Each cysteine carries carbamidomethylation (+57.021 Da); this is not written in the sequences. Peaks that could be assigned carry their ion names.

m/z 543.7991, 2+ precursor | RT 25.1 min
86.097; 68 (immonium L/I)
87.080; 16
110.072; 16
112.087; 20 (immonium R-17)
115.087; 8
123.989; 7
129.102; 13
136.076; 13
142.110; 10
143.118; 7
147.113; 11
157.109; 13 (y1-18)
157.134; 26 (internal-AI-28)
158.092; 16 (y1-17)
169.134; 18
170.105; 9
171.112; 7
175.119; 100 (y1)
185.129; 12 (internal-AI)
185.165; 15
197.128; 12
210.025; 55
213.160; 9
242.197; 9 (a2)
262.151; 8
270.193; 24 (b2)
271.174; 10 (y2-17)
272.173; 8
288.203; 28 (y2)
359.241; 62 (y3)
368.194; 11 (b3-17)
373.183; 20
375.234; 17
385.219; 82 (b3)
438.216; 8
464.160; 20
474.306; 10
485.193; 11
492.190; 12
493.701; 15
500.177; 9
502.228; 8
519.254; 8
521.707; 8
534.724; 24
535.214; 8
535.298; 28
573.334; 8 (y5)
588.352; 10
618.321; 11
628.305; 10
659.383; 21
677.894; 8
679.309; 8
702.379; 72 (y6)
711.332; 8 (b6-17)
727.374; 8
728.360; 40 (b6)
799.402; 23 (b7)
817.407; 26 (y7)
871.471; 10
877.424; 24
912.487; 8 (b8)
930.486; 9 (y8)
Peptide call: RLN(+0.98)EVDAIR
How sure: high
Other contenders: none
Formula: C45H79N15O16
Precursor error: +0.7 ppm
Matched intensity: 55%
Bonds covered: 7 of 8
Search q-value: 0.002
Protein: Glutamine synthetase (glnA, Q0RFE4)
Organism: Frankia alni
Neutral mass: 1085.584 Da

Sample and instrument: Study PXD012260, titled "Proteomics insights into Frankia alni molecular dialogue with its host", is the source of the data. The sample was obtained from Frankia alni ACN14a. Recorded for this sample: strain: ACN14a. Protein digestion was performed with trypsin. The instrument used was Q Exactive.